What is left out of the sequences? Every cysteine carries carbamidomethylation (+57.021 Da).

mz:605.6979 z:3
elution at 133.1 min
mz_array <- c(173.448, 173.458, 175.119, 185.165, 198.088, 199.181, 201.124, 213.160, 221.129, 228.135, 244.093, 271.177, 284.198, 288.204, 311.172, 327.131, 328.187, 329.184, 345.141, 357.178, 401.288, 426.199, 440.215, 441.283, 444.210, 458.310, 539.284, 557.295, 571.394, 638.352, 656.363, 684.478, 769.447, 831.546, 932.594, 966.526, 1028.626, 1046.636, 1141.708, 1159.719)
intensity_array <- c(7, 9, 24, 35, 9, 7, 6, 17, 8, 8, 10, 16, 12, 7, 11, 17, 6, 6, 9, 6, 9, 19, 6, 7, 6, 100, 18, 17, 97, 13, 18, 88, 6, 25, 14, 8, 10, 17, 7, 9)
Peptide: VLDQTVINTFLIGILR
Confidence in the match: confident
PTMs: none; Precursor error: +2.9 ppm; Explained intensity: 91%; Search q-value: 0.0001; Neutral mass: 1814.072 Da
Matched peaks: y(1) 175.12; a(2) 185.17; internal TV 201.12; b(2) 213.16; internal IN 228.14; internal DQ 244.09; y(2)-NH3 271.18; internal LIG 284.20; y(2) 288.20; internal QTV-H2O 311.17; internal DQT-H2O 327.13; b(3) 328.19; internal QTV 329.18; internal DQT 345.14; internal LDQ 357.18; y(3) 401.29; y(4)-NH3 441.28; internal DQTV 444.21; y(4) 458.31; b(5)-H2O 539.28; b(5) 557.30; y(5) 571.39; b(6)-H2O 638.35; b(6) 656.36; y(6) 684.48; b(7) 769.45; y(7) 831.55; y(8) 932.59; b(9)-H2O 966.53; y(9)-H2O 1028.63; y(9) 1046.64; y(10)-H2O 1141.71; y(10) 1159.72

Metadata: Source organism: Fusobacterium nucleatum subsp. nucleatum ATCC 23726. Sample details: strain: ATCC 23726; material: cells; genome: NZ_CP028109.1. Enzyme: trypsin. How were the spectra acquired? On Orbitrap Fusion, using HCD.